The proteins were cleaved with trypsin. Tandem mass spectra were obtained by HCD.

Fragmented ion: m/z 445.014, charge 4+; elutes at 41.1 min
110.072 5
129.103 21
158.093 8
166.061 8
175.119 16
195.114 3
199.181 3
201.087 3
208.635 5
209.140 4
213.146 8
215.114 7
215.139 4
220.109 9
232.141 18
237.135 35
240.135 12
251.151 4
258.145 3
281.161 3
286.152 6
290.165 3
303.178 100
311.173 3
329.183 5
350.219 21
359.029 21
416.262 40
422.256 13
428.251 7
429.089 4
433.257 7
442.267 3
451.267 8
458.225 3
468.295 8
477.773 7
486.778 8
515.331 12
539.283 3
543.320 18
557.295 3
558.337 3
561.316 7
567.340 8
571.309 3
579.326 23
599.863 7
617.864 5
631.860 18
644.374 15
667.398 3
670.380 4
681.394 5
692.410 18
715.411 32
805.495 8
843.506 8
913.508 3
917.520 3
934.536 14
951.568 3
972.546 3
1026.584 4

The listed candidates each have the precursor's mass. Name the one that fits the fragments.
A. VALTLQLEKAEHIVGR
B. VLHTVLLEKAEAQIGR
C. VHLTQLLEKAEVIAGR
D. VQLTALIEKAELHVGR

Final answer: C, VHLTQLLEKAEVIAGR. Matching b and y ions: 2 for A, 4 for B, 25 for C and 4 for D.

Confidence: confident
Annotated peaks:
y1	175.119
y2	232.141
y3	303.178
y4	416.262
y4 2+	208.635
y5	515.331
y6	644.374
y7	715.411
y8	843.506
y8 2+	422.256
y9	972.546
y9 2+	486.778
y10 2+	543.320
y11 2+	599.863
b2	237.135
b3	350.219
b4	451.267
b5	579.326
b5 2+	290.165
b6	692.410
b7	805.495
b8	934.536
b10 2+	567.340
b11 2+	631.860
b12 2+	681.394
y1-NH3	158.093
y2-NH3	215.114
y3-NH3	286.152
y9-H2O 2+	477.773
b4-H2O	433.257
b5-H2O	561.316
b5-H2O 2+	281.161
b10-H2O 2+	558.337
a2	209.140
int(AE)	201.087
int(LT)	215.139
int(EK-H2O)	240.135
int(HL)	251.151
int(EK)	258.145
int(EKA-H2O)	311.173
int(EKA)	329.183
int(KAEV)	428.251
int(LEKA)	442.267
int(EKAE)	458.225
imm(H)	110.072